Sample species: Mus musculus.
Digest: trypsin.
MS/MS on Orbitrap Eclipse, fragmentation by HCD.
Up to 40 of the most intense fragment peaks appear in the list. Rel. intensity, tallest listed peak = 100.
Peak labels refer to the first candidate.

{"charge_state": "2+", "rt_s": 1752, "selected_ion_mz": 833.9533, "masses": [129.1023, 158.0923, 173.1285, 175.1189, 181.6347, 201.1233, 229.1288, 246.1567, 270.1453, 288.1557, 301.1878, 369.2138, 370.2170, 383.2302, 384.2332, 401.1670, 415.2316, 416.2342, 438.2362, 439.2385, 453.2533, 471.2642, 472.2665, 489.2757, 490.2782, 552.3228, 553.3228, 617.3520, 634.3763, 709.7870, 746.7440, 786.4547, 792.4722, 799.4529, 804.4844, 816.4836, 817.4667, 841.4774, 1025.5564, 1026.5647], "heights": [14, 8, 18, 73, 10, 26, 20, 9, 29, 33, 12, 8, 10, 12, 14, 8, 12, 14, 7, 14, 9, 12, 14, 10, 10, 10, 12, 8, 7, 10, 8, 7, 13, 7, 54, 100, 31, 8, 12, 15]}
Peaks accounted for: 301.1878: y3; 1025.5564: y10; 401.1670: b4; 129.1023: y1-H2O; 201.1233: a2; 1026.5647: y10 iso1
Top candidate: VEGDLKGPDVDIKGPK - uncertain; alternatively LAWRAC[Carbamidomethyl]EPLRAPAR - outside chance